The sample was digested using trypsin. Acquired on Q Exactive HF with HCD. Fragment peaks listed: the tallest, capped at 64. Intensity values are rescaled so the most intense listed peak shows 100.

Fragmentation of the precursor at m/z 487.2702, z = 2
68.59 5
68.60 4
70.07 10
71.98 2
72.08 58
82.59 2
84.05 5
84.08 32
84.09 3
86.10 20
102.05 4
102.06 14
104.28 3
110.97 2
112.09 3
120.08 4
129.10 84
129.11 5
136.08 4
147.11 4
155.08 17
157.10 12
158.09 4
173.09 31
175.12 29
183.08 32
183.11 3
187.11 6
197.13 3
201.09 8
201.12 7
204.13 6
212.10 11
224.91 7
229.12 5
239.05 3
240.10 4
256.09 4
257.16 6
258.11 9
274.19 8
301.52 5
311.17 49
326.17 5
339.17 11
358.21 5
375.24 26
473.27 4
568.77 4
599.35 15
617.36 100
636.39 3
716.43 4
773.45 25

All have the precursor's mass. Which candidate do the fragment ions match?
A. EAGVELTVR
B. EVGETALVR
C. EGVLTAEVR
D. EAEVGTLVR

The peptide is EAGVELTVR (A).

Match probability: 99%
Peak labels:
- 175.12: y1+
- 274.19: y2+
- 375.24: y3+
- 617.36: y5+
- 716.43: y6+
- 773.45: y7+
- 201.09: b2+
- 258.11: b3+
- 158.09: y1-NH3+
- 257.16: y2-NH3+
- 358.21: y3-NH3+
- 599.35: y5-H2O+
- 183.08: b2-H2O+
- 240.10: b3-H2O+
- 339.17: b4-H2O+
- 102.06: a1+
- 173.09: a2+
- 129.10: internal GV-CO
- 157.10: internal GV
- 183.11: internal TV-H2O
- 201.12: internal TV
- 229.12: internal VE
- 72.08: Imm-V
- 84.05: Imm-E-H2O
- 86.10: Imm-L/I
- 112.09: Imm-R-NH3
- 129.11: Imm-R